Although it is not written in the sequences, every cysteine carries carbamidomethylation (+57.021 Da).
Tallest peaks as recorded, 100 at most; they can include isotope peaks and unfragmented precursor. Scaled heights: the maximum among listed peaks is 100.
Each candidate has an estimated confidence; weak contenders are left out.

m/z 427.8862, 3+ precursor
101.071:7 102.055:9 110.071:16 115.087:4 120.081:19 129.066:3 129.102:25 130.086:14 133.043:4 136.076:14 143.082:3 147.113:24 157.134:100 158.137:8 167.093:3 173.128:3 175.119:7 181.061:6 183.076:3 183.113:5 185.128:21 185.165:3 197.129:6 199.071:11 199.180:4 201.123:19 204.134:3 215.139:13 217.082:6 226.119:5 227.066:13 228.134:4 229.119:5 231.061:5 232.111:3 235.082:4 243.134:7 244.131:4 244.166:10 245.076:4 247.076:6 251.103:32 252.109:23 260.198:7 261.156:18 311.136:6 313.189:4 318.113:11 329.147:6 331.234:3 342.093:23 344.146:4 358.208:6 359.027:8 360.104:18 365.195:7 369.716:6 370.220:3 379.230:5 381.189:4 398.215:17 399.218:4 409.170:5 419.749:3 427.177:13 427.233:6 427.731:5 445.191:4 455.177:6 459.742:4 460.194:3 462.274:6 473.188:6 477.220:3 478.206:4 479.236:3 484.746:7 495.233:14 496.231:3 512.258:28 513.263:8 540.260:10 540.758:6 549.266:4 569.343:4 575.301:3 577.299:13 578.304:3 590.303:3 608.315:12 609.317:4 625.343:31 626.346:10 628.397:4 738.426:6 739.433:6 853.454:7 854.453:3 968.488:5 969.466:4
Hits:
- ALEDDIINHNK [99%]
PTMs: none | Precursor error: +0.5 ppm | Matched intensity: 65% | Backbone bonds with an ion: 9 of 10 | Protein match: Dystonin (DST, Q03001)
Peak labels: y1 147.113 | y2 261.156 | y3 398.215 | y4 512.258 | y5 625.343 | y6 738.426 | y6²⁺ 369.716 | y7 853.454 | y8 968.488 | y8²⁺ 484.746 | y9²⁺ 549.266 | b2 185.128 | y1-H2O 129.102 | y1-NH3 130.086 | y2-NH3 244.131 | y3-NH3 381.189 | y4-NH3 495.233 | y5-NH3 608.315 | y9-H2O²⁺ 540.260 | a2 157.134 | int. DI-CO 201.123 | int. LE-CO 215.139 | int. ED-CO 217.082 | int. ED-H2O 227.066 | int. IN 228.134 | int. DI 229.119 | int. DD 231.061 | int. LE 243.134 | int. ED 245.076 | int. NH 252.109 | int. EDD-H2O 342.093 | int. DDI 344.146 | int. EDD 360.104 | int. INH 365.195 | int. LEDD 473.188 | int. INHN 479.236 | Imm-E 102.055 | Imm-H 110.071 | a2 13C 158.137 | y6²⁺ 13C 370.220 | y3 13C 399.218 | y4-NH3 13C 496.231 | y4 13C 513.263 | y9-H2O²⁺ 13C 540.758 | y5-NH3 13C 609.317 | y5 13C 626.346 | y7 13C 854.453

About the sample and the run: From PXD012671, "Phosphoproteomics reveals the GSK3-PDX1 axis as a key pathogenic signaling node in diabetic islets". The study's record names Homo sapiens and Mus musculus. The sample: material: pancreatic islets. The sample was digested using trypsin. Instrument used: Q Exactive. Fragmentation used: HCD.